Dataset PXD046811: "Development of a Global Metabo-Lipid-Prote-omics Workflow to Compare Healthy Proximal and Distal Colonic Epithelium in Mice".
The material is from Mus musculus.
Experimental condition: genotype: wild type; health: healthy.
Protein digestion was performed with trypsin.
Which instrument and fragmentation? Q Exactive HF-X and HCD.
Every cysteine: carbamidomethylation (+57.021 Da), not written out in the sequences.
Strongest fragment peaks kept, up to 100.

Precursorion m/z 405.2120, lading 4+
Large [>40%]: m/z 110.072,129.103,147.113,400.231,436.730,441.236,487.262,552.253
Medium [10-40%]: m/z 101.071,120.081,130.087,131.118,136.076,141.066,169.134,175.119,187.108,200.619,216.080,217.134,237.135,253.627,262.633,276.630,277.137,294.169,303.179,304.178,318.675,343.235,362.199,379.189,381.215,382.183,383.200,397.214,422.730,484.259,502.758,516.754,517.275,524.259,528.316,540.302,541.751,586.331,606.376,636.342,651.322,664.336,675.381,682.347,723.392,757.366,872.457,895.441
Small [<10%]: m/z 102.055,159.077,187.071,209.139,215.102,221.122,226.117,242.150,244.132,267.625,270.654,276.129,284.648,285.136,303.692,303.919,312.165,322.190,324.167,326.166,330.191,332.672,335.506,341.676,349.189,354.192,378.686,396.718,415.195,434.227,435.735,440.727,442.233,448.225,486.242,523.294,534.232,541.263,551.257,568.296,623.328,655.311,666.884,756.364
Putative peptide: EREHVPFHVSPGAR
Probability correct: 0.99
Theoretical neutral mass: 1616.8172 Da; Intensity explained: 46%; Organism: Mus musculus; Measured neutral mass: 1616.819 Da
Fragment matches:
H immonium: 110.072
b4: 552.253
y4: 400.231
y5: 487.262
F immonium: 120.081
int VS: 187.108
y7²⁺: 362.199
y6: 586.331
y4²⁺: 200.619
b4²⁺: 276.630
y9²⁺: 484.259
b5: 651.322
b8²⁺: 516.754
y1: 175.119
b7: 895.441
y3: 303.179
y7: 723.392
a4: 524.259
y4-NH3: 383.200
int HV: 237.135
b5²⁺: 326.166
b7²⁺: 448.225
y8²⁺: 435.735
int PGA: 226.117
a1: 102.055
b4-H2O²⁺: 267.625
int HV-CO: 209.139
y5²⁺: 244.132
a5: 623.328
int HVS: 324.167
b3: 415.195
int FH: 285.136